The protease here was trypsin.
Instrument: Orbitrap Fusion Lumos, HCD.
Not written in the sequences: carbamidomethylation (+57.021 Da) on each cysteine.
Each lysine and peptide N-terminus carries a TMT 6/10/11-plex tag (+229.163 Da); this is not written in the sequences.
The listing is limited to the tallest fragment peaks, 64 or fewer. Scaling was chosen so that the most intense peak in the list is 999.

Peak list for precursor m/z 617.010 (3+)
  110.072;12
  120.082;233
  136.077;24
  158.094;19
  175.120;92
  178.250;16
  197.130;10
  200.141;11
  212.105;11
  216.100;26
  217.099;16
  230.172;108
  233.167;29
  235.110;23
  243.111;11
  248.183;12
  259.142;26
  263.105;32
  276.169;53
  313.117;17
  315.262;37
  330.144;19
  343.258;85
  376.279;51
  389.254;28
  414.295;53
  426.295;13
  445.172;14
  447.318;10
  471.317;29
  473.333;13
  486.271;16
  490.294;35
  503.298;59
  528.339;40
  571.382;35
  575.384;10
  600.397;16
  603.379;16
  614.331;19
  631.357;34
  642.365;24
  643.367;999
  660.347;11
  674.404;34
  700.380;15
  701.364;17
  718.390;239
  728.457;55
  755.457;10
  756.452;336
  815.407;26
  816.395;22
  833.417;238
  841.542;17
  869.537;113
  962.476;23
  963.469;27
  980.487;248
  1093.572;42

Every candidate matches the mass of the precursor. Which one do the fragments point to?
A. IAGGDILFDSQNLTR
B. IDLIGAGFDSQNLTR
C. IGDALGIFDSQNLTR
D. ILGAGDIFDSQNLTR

A (IAGGDILFDSQNLTR). How many b and y ions does each candidate match? 16 for A, 10 for B, 12 for C and 12 for D.

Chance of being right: 99%
Peak identities:
120.08: Imm-F
158.09: y1-NH3
175.12: y1
216.10: int. SQ
230.17: whole tag
235.11: int. FD-CO
243.11: int. QN
259.14: y2-NH3
263.11: int. FD
276.17: y2
315.26: a1
330.14: int. SQN
343.26: b1
389.25: y3
414.30: b2
445.17: int. DSQN
471.32: b3
486.27: y4-NH3
503.30: y4
528.34: b4
614.33: y5-NH3
631.36: y5
643.37: b5
700.38: y6-H2O
701.36: y6-NH3
718.39: y6
728.46: a6
756.45: b6
815.41: y7-H2O
816.40: y7-NH3
833.42: y7
841.54: a7
869.54: b7
962.48: y8-H2O
963.47: y8-NH3
980.49: y8
1093.57: y9